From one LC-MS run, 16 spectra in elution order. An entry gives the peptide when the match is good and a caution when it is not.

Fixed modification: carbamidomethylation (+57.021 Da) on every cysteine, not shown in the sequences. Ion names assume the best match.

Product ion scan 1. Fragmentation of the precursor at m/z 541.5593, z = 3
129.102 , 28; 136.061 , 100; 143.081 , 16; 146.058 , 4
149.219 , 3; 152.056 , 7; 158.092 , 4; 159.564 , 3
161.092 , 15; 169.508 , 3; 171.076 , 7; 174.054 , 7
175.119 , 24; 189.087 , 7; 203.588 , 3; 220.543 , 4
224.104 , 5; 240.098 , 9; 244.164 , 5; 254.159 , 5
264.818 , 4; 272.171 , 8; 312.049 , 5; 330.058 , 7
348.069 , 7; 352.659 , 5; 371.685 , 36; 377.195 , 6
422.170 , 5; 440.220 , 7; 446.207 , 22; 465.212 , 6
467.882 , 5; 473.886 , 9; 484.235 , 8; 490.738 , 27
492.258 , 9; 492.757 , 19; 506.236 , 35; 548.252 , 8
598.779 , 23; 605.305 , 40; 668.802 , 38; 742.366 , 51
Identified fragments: 158.092 [y1-NH3], 161.092 [a2], 171.076 [b2-H2O], 175.119 [y1], 189.087 [b2], 371.685 [y6++], 377.195 [y3], 440.220 [y7++], 490.738 [y8++], 506.236 [y4], 548.252 [y9++], 598.779 [y10++], 605.305 [y5], 668.802 [y12-H3PO4++], 742.366 [y6]
Proposed sequence: STS[Phospho]ATDTHHVEMAR (fairly confident)
Share of listed intensity explained: 50%; Cleavages seen: 10 of 13; Protein match: Branched-chain alpha-ketoacid dehydrogenase kinase (BCKDK, O14874)

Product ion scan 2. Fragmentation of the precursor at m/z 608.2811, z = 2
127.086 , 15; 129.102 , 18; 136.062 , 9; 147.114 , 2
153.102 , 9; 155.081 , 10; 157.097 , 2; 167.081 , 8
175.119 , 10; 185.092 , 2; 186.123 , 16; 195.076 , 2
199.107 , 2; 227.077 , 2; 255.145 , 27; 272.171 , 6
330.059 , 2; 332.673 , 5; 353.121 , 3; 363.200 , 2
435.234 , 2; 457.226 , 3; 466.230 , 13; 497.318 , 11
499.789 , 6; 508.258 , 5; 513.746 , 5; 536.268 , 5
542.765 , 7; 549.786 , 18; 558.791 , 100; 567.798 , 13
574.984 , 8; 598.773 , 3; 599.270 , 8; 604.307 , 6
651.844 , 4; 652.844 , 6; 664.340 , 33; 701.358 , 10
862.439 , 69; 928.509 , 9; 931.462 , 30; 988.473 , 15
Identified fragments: 175.119 [y1], 186.123 [b2], 255.145 [b3-H3PO4], 272.171 [y2], 353.121 [b3], 599.270 [parent-H2O++]
Proposed sequence: KGS[Phospho]LLPTS[Phospho]PR (doubtful); KGS[Phospho]PTPGFSTR with an M+1 precursor (doubtful); KGS[Phospho]LLPT[Phospho]SPR (doubtful); KGSLLPT[Phospho]S[Phospho]PR (doubtful)

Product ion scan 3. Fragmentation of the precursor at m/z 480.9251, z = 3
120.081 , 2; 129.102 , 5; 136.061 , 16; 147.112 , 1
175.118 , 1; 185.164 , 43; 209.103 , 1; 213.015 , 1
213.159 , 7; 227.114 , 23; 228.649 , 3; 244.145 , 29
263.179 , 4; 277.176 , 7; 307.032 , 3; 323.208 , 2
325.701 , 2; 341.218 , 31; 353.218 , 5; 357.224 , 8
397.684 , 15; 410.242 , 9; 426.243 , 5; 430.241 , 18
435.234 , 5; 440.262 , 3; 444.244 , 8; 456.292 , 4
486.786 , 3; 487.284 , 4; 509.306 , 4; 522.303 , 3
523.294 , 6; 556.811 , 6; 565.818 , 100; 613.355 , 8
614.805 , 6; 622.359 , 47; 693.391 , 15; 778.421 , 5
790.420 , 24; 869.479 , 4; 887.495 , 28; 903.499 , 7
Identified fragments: 129.102 [y1-H2O], 147.112 [y1], 185.164 [a2], 213.159 [b2], 228.649 [b4++], 277.176 [b5++], 323.208 [y3-H2O], 325.701 [b6++], 341.218 [y3], 357.224 [internal-ISR], 410.242 [y4-H3PO4], 456.292 [b4], 509.306 [y5-H3PO4], 522.303 [y10-H3PO4++], 565.818 [y11-H3PO4++], 614.805 [y11++], 622.359 [y12-H3PO4++], 693.391 [y7-H3PO4], 887.495 [y9-H3PO4]
Proposed sequence: VISRPPPSVS[Phospho]PPK (fairly confident)
Share of listed intensity explained: 61%; Cleavages seen: 6 of 12; Protein match: Lysine-specific demethylase 2B (KDM2B, Q8NHM5)

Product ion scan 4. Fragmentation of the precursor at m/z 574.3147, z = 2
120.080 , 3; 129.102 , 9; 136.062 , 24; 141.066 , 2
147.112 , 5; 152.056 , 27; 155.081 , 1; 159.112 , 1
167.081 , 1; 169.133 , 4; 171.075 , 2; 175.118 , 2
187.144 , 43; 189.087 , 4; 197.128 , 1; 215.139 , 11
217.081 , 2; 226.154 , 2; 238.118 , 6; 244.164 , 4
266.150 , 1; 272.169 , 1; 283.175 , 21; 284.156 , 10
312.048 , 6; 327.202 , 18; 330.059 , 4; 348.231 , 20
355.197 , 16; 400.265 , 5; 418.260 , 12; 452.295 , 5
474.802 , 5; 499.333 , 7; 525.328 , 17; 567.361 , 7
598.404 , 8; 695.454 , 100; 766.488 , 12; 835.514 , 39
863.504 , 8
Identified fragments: 129.102 [y1-H2O], 147.112 [y1], 187.144 [a2], 197.128 [b2-H2O], 215.139 [b2], 226.154 [y2-H2O], 244.164 [y2], 284.156 [b3-H3PO4], 348.231 [y6++], 355.197 [b4-H3PO4], 400.265 [y3], 418.260 [y8-H3PO4++], 452.295 [internal-PVVR], 474.802 [y9-H3PO4++], 499.333 [y4], 525.328 [parent-H3PO4++], 598.404 [y5], 695.454 [y6], 766.488 [y7], 835.514 [y8-H3PO4]
Proposed sequence: TIS[Phospho]APVVRPK (confident)
Share of listed intensity explained: 69%; Cleavages seen: 8 of 9; Protein match: Protein Mdm4 (MDM4, O15151)

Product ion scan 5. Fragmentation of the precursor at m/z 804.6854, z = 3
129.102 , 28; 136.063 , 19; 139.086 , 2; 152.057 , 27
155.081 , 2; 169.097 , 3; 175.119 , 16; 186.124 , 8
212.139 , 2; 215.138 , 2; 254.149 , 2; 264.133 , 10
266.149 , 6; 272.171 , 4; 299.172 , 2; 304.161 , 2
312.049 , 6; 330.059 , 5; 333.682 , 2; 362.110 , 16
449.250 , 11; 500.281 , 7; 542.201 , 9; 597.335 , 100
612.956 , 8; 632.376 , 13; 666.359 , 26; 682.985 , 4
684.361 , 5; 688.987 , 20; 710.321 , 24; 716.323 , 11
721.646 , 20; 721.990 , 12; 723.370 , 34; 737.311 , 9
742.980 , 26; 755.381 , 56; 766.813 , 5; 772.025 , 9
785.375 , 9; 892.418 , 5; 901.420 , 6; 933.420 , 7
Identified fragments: 169.097 [b2-NH3], 175.119 [y1], 186.124 [b2], 266.149 [b3-NH3], 299.172 [y5++], 304.161 [y2], 333.682 [y6-H3PO4++], 362.110 [internal-PPS[Phospho]], 449.250 [b5-H3PO4], 500.281 [y4], 597.335 [y5], 666.359 [y6-H3PO4], 742.980 [y19+++], 772.025 [parent-H3PO4+++], 785.375 [y14-H3PO4++], 901.420 [y16-CH4SO++], 933.420 [y16++]
Proposed sequence: GKPPS[Phospho]PTPWSGSNM[Oxidation]KS[Phospho]PPVER (leaning); GKPPS[Phospho]PTPWSGS[Phospho]NM[Oxidation]KSPPVER (doubtful); GKPPS[Phospho]PTPWS[Phospho]GSNM[Oxidation]KSPPVER (doubtful)
The fragments leave the site open.
Protein match: Centrosomal protein CCDC61 (CCDC61, Q9Y6R9)

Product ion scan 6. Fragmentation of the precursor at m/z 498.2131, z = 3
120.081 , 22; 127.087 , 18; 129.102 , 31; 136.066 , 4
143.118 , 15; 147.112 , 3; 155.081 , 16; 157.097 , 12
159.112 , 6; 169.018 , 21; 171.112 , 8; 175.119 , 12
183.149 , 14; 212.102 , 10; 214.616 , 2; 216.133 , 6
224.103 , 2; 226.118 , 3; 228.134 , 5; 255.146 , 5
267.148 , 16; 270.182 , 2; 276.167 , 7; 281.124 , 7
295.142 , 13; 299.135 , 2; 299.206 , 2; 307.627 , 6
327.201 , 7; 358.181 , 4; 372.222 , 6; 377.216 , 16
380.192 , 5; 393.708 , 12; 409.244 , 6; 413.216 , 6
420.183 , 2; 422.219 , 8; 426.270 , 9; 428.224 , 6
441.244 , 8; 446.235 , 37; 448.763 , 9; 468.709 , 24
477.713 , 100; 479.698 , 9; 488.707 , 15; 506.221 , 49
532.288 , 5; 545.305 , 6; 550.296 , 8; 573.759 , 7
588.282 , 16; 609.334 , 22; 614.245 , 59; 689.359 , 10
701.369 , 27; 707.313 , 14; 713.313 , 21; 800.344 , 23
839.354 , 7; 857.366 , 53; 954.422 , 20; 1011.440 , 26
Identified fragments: none
Proposed sequence: unknown

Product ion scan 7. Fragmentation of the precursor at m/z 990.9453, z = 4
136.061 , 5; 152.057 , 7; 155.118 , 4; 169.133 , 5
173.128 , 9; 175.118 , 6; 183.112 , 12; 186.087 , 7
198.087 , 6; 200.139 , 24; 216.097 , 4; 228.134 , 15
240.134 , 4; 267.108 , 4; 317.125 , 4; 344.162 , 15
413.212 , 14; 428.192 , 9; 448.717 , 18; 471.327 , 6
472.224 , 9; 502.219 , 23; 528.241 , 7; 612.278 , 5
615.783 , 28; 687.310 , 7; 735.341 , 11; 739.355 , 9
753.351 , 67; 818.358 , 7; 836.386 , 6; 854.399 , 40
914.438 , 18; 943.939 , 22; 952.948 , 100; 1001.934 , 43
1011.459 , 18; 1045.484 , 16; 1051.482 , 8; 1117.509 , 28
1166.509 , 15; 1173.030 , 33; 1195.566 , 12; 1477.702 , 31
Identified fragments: 186.087 [internal-QG], 198.087 [internal-SQ-H2O], 200.139 [a2], 216.097 [internal-SQ], 228.134 [b2], 267.108 [internal-HE], 317.125 [internal-GMQ], 344.162 [internal-PVM[Oxidation]], 413.212 [y3], 472.224 [internal-PVM[Oxidation]Q], 528.241 [y4], 735.341 [y6-H2O], 739.355 [y13++], 753.351 [y6], 836.386 [y7-H2O], 854.399 [y7], 914.438 [b9], 952.948 [y18-H3PO4++], 1001.934 [y18++], 1045.484 [b10], 1117.509 [y22-H3PO4++], 1166.509 [y22++], 1195.566 [y10], 1477.702 [y13]
Proposed sequence: QVPVM[Oxidation]QGTGMQGASIQGGSQPGGFS[Phospho]PGQNQVTPQDHEK (leaning); QVPVMQGTGM[Oxidation]QGASIQGGSQPGGFS[Phospho]PGQNQVTPQDHEK (doubtful)
The fragments leave the site open.
Protein match: Cleavage stimulation factor subunit 2 (CSTF2, P33240)

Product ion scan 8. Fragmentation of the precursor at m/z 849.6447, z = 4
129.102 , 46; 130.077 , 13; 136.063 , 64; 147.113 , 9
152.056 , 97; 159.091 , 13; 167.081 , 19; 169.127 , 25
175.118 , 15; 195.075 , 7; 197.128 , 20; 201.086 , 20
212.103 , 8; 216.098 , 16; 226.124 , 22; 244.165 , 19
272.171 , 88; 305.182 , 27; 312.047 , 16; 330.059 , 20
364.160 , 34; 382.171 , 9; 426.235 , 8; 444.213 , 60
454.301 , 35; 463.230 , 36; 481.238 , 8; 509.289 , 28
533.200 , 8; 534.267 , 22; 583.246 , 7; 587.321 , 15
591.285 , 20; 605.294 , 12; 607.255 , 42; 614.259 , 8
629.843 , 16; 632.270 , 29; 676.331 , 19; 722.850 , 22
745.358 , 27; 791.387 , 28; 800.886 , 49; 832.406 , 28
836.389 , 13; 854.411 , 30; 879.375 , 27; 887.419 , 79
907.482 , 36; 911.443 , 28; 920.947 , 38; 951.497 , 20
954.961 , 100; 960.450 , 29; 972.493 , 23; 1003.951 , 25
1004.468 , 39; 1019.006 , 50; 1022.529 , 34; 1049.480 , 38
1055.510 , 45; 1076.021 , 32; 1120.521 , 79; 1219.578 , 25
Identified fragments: 129.102 [y1-H2O], 147.113 [y1], 216.098 [internal-GGT], 305.182 [y3], 444.213 [y9++], 533.200 [b6], 583.246 [internal-PNANAD], 605.294 [y6], 614.259 [b7-H2O], 632.270 [b7], 676.331 [y7], 745.358 [b8], 832.406 [y18-H3PO4++], 887.419 [y9], 911.443 [y20-H3PO4++], 954.961 [y21-H3PO4++], 960.450 [b10], 1003.951 [y21++], 1055.510 [y11]
Proposed sequence: MGGTDAVITNVSGSVSSAGRPASAS[Phospho]PAPNANADGTK (leaning); MGGTDAVITNVSGSVSSAGRPAS[Phospho]ASPAPNANADGTK (doubtful)
The fragments leave the site open.
Protein match: BCL-6 corepressor (BCOR, Q6W2J9)

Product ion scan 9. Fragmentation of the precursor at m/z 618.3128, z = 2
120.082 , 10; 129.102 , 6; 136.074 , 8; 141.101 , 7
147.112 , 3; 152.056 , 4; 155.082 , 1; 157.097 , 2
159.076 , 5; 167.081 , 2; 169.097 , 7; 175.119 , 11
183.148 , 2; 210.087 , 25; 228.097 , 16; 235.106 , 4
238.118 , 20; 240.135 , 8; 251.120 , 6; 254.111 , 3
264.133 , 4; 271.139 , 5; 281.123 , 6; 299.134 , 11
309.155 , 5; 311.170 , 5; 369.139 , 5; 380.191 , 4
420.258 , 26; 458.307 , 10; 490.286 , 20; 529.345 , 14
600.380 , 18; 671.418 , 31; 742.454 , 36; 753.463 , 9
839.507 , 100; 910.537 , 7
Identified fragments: 141.101 [internal-AP-CO], 159.076 [b2], 169.097 [internal-AP], 175.119 [y1], 228.097 [b3-H3PO4], 240.135 [internal-APA], 271.139 [internal-AAAG], 299.134 [b4-H3PO4], 311.170 [internal-APAA], 420.258 [y9++], 458.307 [y4], 490.286 [y11-H3PO4++], 529.345 [y5], 600.380 [y6], 671.418 [y7], 742.454 [y8], 839.507 [y9], 910.537 [y10]
Proposed sequence: ASS[Phospho]APAAAAGLLR (confident)
Share of listed intensity explained: 73%; Cleavages seen: 9 of 12; Protein match: Mitogen-activated protein kinase kinase kinase 1 (MAP3K1, Q13233)

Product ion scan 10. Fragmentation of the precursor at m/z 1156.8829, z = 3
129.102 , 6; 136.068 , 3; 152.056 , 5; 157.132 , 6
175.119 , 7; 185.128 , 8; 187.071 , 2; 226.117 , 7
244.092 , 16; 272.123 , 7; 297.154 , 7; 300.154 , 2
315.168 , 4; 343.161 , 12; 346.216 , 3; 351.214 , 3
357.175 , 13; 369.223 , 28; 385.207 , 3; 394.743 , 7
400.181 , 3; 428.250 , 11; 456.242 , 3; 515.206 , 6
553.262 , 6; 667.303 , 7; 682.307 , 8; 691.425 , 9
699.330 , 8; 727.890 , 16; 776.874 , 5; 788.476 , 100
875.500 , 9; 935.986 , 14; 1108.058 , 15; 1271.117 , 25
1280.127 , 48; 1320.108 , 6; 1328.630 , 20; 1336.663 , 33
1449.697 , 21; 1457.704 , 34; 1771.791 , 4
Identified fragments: 157.132 [a2], 175.119 [y1], 185.128 [b2], 187.071 [internal-AD], 244.092 [internal-NE], 272.123 [internal-DGV], 300.154 [b3], 343.161 [internal-VNE], 346.216 [y6++], 351.214 [y3-H2O], 357.175 [b4], 369.223 [y3], 394.743 [y7++], 400.181 [internal-GVNE], 428.250 [a5], 456.242 [b5], 553.262 [b6-NH3], 682.307 [b7-NH3], 691.425 [y6], 699.330 [b7], 727.890 [y13-H3PO4++], 776.874 [y13++], 788.476 [y7], 935.986 [y17-H3PO4++], 1108.058 [y20-H3PO4++], 1280.127 [y23-H3PO4++], 1320.108 [y23-H2O++], 1336.663 [y24-H3PO4++]
Proposed sequence: IADGVNEINTENMVSSIEPEKQDS[Phospho]PPPKPPR (fairly confident)
Share of listed intensity explained: 71%; Cleavages seen: 10 of 30; Protein match: Tyrosine-protein phosphatase non-receptor type 12 (PTPN12, Q05209)

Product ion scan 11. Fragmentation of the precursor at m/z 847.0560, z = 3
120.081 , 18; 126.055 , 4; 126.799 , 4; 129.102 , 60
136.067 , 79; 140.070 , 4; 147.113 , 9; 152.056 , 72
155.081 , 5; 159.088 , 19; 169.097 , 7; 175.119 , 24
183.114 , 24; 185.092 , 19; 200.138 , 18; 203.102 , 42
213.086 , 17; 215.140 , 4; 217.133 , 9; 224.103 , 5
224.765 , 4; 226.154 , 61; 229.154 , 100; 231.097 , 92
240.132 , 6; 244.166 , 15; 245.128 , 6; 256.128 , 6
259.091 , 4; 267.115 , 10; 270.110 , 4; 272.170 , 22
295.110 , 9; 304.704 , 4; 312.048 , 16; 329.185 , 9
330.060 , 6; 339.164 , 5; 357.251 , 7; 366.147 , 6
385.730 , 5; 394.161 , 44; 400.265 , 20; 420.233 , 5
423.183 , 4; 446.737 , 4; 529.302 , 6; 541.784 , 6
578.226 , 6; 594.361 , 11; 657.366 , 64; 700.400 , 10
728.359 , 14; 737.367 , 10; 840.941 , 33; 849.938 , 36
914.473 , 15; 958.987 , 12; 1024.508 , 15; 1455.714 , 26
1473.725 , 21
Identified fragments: 120.081 [F immonium], 175.119 [y1], 203.102 [a2], 213.086 [b2-H2O], 231.097 [b2], 272.170 [y2], 329.185 [y6++], 366.147 [internal-YMA], 385.730 [y7++], 394.161 [b3], 400.265 [y3], 420.233 [y8-H2O++], 529.302 [y4], 578.226 [b5-H2O], 657.366 [y6], 737.367 [y14-H3PO4++], 849.938 [y16-H3PO4++], 958.987 [y18-H3PO4++], 1024.508 [y19-H3PO4++], 1473.725 [y14-H3PO4]
Proposed sequence: TEYMAFPKPFES[Phospho]SSSIGAEKPR (doubtful); TEYMAFPKPFESSSS[Phospho]IGAEKPR (doubtful); TEYMAFPKPFESS[Phospho]SSIGAEKPR (doubtful); TEYMAFPKPFESSS[Phospho]SIGAEKPR (doubtful)
The fragments leave the site open.
Protein match: Pericentriolar material 1 protein (PCM1, Q15154)

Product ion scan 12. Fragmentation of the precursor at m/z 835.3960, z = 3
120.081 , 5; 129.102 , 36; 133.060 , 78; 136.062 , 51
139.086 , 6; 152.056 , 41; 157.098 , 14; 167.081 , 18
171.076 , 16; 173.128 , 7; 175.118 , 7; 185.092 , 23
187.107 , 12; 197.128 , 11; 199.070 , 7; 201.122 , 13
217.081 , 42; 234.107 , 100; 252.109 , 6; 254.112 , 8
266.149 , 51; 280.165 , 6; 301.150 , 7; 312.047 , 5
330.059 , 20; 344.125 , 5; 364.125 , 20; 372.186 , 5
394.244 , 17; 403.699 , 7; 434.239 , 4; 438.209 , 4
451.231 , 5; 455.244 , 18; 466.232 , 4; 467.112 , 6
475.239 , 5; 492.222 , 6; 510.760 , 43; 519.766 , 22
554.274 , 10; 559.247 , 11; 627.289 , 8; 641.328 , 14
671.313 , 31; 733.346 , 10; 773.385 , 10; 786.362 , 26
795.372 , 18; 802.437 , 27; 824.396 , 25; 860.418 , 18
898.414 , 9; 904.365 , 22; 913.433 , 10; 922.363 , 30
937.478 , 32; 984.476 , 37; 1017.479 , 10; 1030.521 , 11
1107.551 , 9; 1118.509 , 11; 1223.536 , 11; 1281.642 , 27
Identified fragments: none
Proposed sequence: none found

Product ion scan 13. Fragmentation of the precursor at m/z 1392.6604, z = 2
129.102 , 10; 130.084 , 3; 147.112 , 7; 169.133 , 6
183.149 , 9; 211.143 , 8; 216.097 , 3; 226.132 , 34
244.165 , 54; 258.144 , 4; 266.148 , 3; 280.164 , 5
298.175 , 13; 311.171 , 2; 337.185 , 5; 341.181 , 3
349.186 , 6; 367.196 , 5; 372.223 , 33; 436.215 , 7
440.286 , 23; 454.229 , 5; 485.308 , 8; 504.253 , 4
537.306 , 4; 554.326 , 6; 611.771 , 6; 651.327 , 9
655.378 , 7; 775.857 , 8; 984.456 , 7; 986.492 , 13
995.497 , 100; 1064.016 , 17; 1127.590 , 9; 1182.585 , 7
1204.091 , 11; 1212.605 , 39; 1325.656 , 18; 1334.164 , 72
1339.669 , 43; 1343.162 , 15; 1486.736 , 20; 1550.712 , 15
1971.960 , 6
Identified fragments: 129.102 [y1-H2O], 130.084 [y1-NH3], 147.112 [y1], 183.149 [internal-PL-CO], 211.143 [internal-PL], 216.097 [internal-TN], 244.165 [y2], 266.148 [internal-PPA], 280.164 [internal-PLS-H2O], 298.175 [internal-PLS], 311.171 [internal-NPV], 341.181 [b4], 367.196 [internal-PPAT], 440.286 [y4], 504.253 [internal-PPATH], 537.306 [y5-NH3], 554.326 [y5], 651.327 [internal-PPATHF], 655.378 [y6], 986.492 [y18-H2O++], 995.497 [y18++], 1127.590 [y10], 1339.669 [y12], 1486.736 [y13], 1971.960 [y18-H2O]
Proposed sequence: GSVPLSSS[Phospho]PPATHFPDETEITNPVPK (tentative); GSVPLSSSPPAT[Phospho]HFPDETEITNPVPK (doubtful); GS[Phospho]VPLSSSPPATHFPDETEITNPVPK (doubtful); GSVPLSS[Phospho]SPPATHFPDETEITNPVPK (doubtful)
The fragments leave the site open.
Protein match: DNA topoisomerase 2-alpha (TOP2A, P11388)

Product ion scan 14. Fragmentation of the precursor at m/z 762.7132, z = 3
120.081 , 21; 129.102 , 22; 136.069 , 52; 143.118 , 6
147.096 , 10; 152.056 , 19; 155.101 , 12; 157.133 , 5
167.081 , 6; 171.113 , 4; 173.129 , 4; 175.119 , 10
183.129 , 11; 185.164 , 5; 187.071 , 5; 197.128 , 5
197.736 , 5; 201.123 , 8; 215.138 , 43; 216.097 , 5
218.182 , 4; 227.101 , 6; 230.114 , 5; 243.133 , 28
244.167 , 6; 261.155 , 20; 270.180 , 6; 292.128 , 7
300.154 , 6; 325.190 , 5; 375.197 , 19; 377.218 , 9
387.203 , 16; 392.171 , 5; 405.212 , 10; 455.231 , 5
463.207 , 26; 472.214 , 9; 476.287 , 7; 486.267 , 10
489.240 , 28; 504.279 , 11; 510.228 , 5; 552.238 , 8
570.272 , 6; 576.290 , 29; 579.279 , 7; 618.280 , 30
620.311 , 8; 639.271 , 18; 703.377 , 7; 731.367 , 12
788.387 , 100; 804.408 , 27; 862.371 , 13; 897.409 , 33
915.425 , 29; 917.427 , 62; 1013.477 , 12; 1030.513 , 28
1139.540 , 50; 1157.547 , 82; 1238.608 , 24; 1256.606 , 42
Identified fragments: none
Proposed sequence: not identified

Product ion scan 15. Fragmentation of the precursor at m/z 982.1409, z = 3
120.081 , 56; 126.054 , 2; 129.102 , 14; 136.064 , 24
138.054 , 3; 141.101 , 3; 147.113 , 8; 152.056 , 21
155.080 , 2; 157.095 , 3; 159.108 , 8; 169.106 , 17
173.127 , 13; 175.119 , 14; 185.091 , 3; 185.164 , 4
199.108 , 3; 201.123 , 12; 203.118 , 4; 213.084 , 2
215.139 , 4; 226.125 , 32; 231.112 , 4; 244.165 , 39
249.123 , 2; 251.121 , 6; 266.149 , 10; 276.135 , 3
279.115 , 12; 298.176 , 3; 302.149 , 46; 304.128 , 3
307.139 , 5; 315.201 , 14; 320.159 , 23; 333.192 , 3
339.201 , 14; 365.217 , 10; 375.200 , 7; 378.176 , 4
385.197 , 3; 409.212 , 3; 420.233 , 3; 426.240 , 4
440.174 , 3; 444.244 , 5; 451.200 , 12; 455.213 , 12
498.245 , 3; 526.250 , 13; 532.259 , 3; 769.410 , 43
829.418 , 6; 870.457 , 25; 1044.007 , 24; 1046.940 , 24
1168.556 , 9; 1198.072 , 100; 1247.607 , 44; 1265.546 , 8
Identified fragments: 120.081 [F immonium], 129.102 [y1-H2O], 147.113 [y1], 155.080 [b2-H2O], 157.095 [internal-VG], 199.108 [internal-TP], 215.139 [internal-LT], 231.112 [internal-TF-H2O], 244.165 [y2], 249.123 [internal-TF], 251.121 [internal-FM-CO], 279.115 [internal-FM], 298.176 [y3-NH3], 302.149 [b3-H2O], 315.201 [y3], 320.159 [b3], 444.244 [y4], 451.200 [b4], 455.213 [internal-PVEE], 526.250 [internal-PVEEA], 532.259 [b5-H2O], 769.410 [y7], 870.457 [y8], 1198.072 [y21++], 1247.607 [y22++]
Proposed sequence: ATFMVGSYGPRPEEYEFLTPVEEAPK (fairly confident)
Share of listed intensity explained: 62%; Cleavages seen: 9 of 25; Protein match: Rho GDP-dissociation inhibitor 2 (ARHGDIB, P52566)

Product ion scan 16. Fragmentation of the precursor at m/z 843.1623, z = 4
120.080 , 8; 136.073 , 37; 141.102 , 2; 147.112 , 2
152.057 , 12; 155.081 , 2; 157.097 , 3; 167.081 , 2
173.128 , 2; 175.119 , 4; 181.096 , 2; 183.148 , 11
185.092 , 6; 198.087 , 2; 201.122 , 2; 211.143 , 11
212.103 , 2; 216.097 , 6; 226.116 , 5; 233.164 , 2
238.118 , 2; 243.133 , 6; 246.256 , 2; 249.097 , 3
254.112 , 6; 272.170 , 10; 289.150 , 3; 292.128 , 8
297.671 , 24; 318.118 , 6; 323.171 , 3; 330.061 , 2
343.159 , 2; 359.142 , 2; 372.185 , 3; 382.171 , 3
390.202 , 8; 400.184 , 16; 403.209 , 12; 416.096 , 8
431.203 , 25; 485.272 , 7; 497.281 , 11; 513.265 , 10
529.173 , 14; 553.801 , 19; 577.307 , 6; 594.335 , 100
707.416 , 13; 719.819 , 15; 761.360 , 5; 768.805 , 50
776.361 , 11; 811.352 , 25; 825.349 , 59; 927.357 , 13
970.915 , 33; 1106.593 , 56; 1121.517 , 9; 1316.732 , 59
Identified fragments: 136.073 [Y immonium], 157.097 [internal-PS-CO], 167.081 [internal-PS-H2O], 175.119 [y1], 183.148 [internal-LP-CO], 185.092 [internal-PS], 198.087 [internal-SQ-H2O], 211.143 [internal-LP], 216.097 [internal-SQ], 226.116 [internal-PQ], 249.097 [b2], 272.170 [y2], 292.128 [internal-YQ], 297.671 [y5++], 318.118 [b3-H3PO4], 323.171 [internal-PPQ], 343.159 [internal-DGGL], 400.184 [internal-PSSQ], 416.096 [b3], 431.203 [b4-H3PO4], 497.281 [y4], 513.265 [internal-PSSQI], 529.173 [b4], 553.801 [y10++], 577.307 [y5-NH3], 594.335 [y5], 707.416 [y6], 719.819 [b15-H3PO4++], 768.805 [b15++], 776.361 [b16-H3PO4++], 825.349 [b16++], 970.915 [b18++], 1106.593 [y10], 1316.732 [y12]
Proposed sequence: [Gln->pyro-Glu]-QHS[Phospho]LPSSEHLGADGGLYQIPLPSSQIPPQPR (fairly confident)
Share of listed intensity explained: 82%; Cleavages seen: 13 of 30; Protein match: NCK-interacting protein with SH3 domain (NCKIPSD, Q9NZQ3)

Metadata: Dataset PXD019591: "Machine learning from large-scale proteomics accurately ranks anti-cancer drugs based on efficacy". Origin (species): Homo sapiens. Recorded for this sample: material: cancer cell line. Protein cleavage by trypsin. Measured on Q Exactive Plus.